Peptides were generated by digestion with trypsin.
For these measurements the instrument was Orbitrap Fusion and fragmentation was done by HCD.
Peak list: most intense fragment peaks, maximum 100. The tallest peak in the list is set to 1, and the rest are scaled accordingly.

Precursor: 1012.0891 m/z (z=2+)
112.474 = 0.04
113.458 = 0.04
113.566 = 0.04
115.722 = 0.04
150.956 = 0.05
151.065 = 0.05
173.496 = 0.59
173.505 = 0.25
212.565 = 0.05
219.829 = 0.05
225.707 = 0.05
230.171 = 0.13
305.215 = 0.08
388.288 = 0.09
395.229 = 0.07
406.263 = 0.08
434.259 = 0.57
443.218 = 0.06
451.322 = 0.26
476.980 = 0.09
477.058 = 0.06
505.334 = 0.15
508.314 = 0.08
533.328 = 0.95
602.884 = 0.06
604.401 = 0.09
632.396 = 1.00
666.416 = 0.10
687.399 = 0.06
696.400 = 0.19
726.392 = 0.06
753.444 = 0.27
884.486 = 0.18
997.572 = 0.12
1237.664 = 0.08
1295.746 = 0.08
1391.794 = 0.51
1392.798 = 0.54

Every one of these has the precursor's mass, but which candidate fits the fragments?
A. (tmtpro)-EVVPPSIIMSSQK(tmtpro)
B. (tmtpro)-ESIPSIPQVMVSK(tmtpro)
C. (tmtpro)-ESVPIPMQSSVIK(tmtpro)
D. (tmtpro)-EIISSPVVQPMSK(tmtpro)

Select A ((tmtpro)-EVVPPSIIMSSQK(tmtpro)).

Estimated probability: 0.99
Annotation:
305.215: cleaved tag
395.229: int(PPSI)
406.263: a1
434.259: b1
451.322: y1
505.334: a2
508.314: int(PPSII)
533.328: b2
604.401: a3
632.396: b3
666.416: y3
687.399: y10-H2O++
696.400: y10++
753.444: y4
884.486: y5
997.572: y6
1391.794: y10
1392.798: y10 13C